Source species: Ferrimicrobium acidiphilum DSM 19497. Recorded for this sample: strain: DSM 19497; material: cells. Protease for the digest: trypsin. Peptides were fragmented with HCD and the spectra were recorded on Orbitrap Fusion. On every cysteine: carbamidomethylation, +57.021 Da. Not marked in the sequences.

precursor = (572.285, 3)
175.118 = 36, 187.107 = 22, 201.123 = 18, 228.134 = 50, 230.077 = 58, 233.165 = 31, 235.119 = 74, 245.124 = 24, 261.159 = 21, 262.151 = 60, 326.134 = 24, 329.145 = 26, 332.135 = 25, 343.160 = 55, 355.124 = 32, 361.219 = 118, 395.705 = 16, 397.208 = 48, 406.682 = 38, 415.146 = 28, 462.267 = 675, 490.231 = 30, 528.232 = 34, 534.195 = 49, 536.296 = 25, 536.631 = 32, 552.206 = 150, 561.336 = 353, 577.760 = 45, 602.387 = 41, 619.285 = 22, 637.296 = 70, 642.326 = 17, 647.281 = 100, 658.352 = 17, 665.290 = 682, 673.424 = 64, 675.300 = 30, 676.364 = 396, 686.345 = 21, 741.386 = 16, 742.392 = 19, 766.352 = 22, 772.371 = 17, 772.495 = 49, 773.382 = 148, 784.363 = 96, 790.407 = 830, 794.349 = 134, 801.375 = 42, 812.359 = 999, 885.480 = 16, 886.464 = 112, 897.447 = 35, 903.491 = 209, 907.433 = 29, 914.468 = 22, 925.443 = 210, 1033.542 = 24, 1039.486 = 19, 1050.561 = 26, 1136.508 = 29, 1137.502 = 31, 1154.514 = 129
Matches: {"HPDSDIFLNDVTVSR": "99%"}
Chemical formula: C74H115N21O26 | Calculated mass: 1713.8322 Da | Share of listed intensity explained: 93% | Bond coverage: 11 of 14 | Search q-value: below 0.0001 | Species: Ferrimicrobium acidiphilum | Neutral mass: 1713.833 Da
Peak labels:
175.118 = 36 y1, 187.107 = 22 int VS, 201.123 = 18 int VT, 228.134 = 50 int LN, 230.077 = 58 int ND, 233.165 = 31 int IF-CO, 235.119 = 74 b2, 245.124 = 24 y2-NH3, 261.159 = 21 int IF, 262.151 = 60 y2, 326.134 = 24 none, 329.145 = 26 int NDV, 332.135 = 25 b3-H2O, 343.160 = 55 int LND, 355.124 = 32 none, 361.219 = 118 y3, 395.705 = 16 y7 2+, 397.208 = 48 none, 406.682 = 38 b7 2+, 415.146 = 28 int PDSD, 462.267 = 675 y4, 490.231 = 30 int FLND, 528.232 = 34 int PDSDI, 534.195 = 49 b5-H2O, 536.296 = 25 none, 536.631 = 32 none, 552.206 = 150 b5, 561.336 = 353 y5, 577.760 = 45 b10 2+, 602.387 = 41 none, 619.285 = 22 none, 637.296 = 70 a6, 642.326 = 17 none, 647.281 = 100 b6-H2O, 658.352 = 17 y6-H2O, 665.290 = 682 b6, 673.424 = 64 none, 675.300 = 30 int PDSDIF, 676.364 = 396 y6, 686.345 = 21 none, 741.386 = 16 none, 742.392 = 19 none, 766.352 = 22 none, 772.371 = 17 none, 772.495 = 49 none, 773.382 = 148 y7-NH3, 784.363 = 96 a7, 790.407 = 830 y7, 794.349 = 134 b7-H2O, 801.375 = 42 none, 812.359 = 999 b7, 885.480 = 16 y8-H2O, 886.464 = 112 y8-NH3, 897.447 = 35 a8, 903.491 = 209 y8, 907.433 = 29 b8-H2O, 914.468 = 22 none, 925.443 = 210 b8, 1033.542 = 24 y9-NH3, 1039.486 = 19 b9, 1050.561 = 26 y9, 1136.508 = 29 b10-H2O, 1137.502 = 31 b10-H2O isotope, 1154.514 = 129 b10